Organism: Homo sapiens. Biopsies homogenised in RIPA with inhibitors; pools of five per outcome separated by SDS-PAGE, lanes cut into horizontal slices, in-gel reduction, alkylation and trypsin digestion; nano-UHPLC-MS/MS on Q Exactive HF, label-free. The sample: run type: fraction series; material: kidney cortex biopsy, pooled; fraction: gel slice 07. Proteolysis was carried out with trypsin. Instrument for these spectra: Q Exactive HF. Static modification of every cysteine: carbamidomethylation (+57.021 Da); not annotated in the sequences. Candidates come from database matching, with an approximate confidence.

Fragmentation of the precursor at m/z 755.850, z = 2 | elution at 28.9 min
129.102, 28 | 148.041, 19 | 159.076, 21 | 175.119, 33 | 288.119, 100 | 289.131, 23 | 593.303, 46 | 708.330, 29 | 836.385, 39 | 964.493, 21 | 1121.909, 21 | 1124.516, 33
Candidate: SAEVCKQDSPFSR
Conf.: 0.99
Formula: C62H99N19O23S | Monoisotopic mass: 1509.6882 Da | Share of listed intensity explained: 78% | Cleavages seen: 7 of 12 | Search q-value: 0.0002 | Organism: Homo sapiens | Measured neutral mass: 1509.685 Da
Interpreted peaks:
ion	m/z
b2	159.076
y1	175.119
b3	288.119
internal-CK	289.131
y5	593.303
y6	708.330
y7	836.385
y9	1124.516